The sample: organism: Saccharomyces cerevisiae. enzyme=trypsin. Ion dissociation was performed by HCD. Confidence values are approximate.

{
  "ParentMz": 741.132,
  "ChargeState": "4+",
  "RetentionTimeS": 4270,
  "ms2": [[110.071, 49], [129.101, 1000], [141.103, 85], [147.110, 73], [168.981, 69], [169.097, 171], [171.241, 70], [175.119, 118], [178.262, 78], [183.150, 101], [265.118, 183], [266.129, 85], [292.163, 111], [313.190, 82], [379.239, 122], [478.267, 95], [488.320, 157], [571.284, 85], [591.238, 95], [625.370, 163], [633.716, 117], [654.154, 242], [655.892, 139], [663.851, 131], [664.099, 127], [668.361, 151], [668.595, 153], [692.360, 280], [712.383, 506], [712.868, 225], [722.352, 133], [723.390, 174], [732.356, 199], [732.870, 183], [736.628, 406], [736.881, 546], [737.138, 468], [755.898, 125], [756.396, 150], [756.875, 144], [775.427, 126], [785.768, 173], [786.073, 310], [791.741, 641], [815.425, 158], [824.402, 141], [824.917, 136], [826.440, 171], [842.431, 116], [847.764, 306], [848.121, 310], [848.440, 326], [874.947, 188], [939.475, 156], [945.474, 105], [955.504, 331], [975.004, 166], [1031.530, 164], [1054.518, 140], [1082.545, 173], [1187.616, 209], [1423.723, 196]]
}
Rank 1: EYKPAPLTLAETHSPNASVENSHTIVR (prob. 99%)
Chemical formula: C129H205N37O43
Explained intensity: 42%
Observed mass: 2960.499 Da
Peak labels:
| m/z | ion |
|---|---|
| 110.071 | imm(H) |
| 175.119 | y1 |
| 265.118 | a2 |
| 313.190 | y5²⁺ |
| 488.320 | y4 |
| 571.284 | b5-H2O |
| 625.370 | y5 |
| 663.851 | y12²⁺ |
| 736.628 | p-H2O⁴⁺ |
| 736.881 | p-NH3⁴⁺ |
| 737.138 | p-NH3⁴⁺ 13C |
| 755.898 | y14²⁺ |
| 756.396 | y14²⁺ 13C |
| 791.741 | y22³⁺ |
| 815.425 | y23³⁺ |
| 824.402 | y15²⁺ |
| 826.440 | y7 |
| 847.764 | y24³⁺ |
| 874.947 | y16²⁺ |
| 939.475 | y17²⁺ |
| 945.474 | b18-H2O²⁺ |
| 955.504 | y8 |
| 1031.530 | y19²⁺ |
| 1423.723 | y13 |